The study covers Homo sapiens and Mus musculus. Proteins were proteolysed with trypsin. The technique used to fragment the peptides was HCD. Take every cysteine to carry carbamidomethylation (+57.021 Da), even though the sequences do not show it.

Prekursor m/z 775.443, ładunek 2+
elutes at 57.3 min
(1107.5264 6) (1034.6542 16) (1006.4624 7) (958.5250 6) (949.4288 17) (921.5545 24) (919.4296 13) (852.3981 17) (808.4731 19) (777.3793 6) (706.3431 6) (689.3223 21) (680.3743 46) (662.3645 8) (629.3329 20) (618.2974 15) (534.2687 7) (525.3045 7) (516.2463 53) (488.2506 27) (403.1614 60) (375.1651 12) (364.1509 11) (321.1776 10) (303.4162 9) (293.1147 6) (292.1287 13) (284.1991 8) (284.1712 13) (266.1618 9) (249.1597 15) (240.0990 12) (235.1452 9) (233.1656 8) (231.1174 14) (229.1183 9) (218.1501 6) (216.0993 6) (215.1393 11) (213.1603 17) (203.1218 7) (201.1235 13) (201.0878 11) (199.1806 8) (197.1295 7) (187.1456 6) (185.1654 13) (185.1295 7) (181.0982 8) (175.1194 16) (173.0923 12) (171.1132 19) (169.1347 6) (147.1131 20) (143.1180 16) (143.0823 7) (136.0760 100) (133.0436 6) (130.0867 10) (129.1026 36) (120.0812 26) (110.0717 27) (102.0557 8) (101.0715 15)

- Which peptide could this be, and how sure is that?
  {"(pyro)-QQYIILKPGEIHK": "secure, 99%"}

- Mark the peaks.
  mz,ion
101.0715,immonium Q
102.0557,immonium E
110.0717,immonium H
129.1026,y1-H2O
130.0867,y1-NH3
136.0760,immonium Y
147.1131,y1
240.0990,b2
266.1618,y2-H2O
284.1712,y2
292.1287,internal QY
375.1651,a3
403.1614,b3
488.2506,a4
516.2463,b4
534.2687,internal PGEIH
629.3329,b5
662.3645,y6-H2O
680.3743,y6
808.4731,y7
921.5545,y8